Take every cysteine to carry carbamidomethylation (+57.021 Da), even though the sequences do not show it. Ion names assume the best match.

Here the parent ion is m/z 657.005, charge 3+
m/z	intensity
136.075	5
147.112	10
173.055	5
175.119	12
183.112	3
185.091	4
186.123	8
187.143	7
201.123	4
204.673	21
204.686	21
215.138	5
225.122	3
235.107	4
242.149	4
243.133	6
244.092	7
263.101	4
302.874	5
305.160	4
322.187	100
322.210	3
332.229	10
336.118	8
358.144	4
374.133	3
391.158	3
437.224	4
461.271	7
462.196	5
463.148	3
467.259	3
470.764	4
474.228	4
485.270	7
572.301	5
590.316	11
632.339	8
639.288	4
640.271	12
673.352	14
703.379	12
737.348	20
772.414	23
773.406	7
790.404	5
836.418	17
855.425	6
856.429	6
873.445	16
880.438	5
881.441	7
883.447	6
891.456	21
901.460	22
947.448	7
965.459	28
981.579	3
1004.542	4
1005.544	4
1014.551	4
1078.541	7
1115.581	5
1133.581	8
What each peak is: y1 at 147.112, y3 at 332.229, y4 at 461.271, y5 at 590.316, y6 at 737.348, y7 at 836.418, y8 at 965.459, y9 at 1078.541, b4 at 485.270, b5 at 632.339, b6 at 703.379, b7 at 790.404, b8 at 891.456, b9 at 1004.542, b10 at 1133.581, y5-H2O at 572.301, y6-CH4SO at 673.352, y7-CH4SO at 772.414, y8-CH4SO at 901.460, y8-H2O at 947.448, y8-H2O++ at 474.228, y9-CH4SO at 1014.551, b4-H2O at 467.259, b8-H2O at 873.445, b8-H2O++ at 437.224, b10-H2O at 1115.581, int QDF at 391.158, int QDFA at 462.196, int M[Oxidation]EEG at 463.148, b9 13C at 1005.544
Proposed peptide: KLQDFASTIEVM[Oxidation]EEGKK [99%]
Calculated monoisotopic mass: 1967.9874 Da; Bond coverage: 12 of 16; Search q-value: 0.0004; Taxon: Mus musculus; Observed mass: 1967.993 Da

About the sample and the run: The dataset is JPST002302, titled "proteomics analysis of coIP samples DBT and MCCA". Organism(s): Mus musculus. Sample details: treatment: IgG control pull-down. Cleavage enzyme: trypsin. Fragmentation was carried out by HCD, with Q Exactive as the instrument.